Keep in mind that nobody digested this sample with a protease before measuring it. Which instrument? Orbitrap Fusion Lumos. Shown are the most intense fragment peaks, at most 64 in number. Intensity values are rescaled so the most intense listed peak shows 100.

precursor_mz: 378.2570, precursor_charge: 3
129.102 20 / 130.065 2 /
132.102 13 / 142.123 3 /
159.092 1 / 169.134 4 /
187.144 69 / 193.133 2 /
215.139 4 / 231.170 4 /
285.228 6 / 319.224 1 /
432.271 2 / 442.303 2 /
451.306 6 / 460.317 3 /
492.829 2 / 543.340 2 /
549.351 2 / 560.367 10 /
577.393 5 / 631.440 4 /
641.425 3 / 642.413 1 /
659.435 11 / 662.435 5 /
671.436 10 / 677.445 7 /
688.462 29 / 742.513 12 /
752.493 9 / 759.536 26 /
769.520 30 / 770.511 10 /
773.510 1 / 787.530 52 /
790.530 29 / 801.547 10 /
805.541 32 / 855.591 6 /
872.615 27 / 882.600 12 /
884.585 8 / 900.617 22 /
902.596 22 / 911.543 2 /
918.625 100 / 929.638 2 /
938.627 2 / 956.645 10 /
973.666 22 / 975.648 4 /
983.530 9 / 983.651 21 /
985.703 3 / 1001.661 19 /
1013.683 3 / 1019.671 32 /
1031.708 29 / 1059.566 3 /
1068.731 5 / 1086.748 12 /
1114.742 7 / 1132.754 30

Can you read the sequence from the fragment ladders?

For precursor m/z 378.2570 and charge 3+: neutral mass 1131.749 Da.

From the C-terminus, the y series, with water plus one proton (19.018) as its origin:
y1 132.102: +113.084 = L/I
y2 231.170: +99.068 = V
y(n) 662.435: +431.265 = an unresolved gap
y(n) 790.530: +128.095 = K
y(n) 918.625: +128.095 = K
y(n) 1031.708: +113.083 = L/I
How far from the last y ion to MH+? 101.05 = T

From the N-terminus, the b series, with one proton (1.007) as its origin:
b2 215.139: +214.132 = possibly L/I + T
b(n) 902.596: +687.457 = an unresolved gap
b(n) 1001.661: +99.065 = V
Remainder from the last b ion to MH+ minus water: 113.08 = L/I

Result: TLKK[gap 431.265]VL, incomplete where a mass is shown. L stands for leucine or isoleucine, which have the same mass.

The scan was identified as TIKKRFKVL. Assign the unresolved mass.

RFK accounts for the 431.265 gap (calc. 431.264).
Whole peptide: calculated 1131.749 Da, measured 1131.749.

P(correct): 0.99
What each peak is:
132.10,y1
187.14,a2
215.14,b2
231.17,y2
432.27,internal-KRF
451.31,y7-NH3²⁺
560.37,internal-KKRF
662.44,y5
773.51,y6-NH3
790.53,y6
884.59,b7-H2O
902.60,b7
918.63,y7
973.67,a8
983.65,b8-H2O
1001.66,b8
1031.71,y8
1132.75,p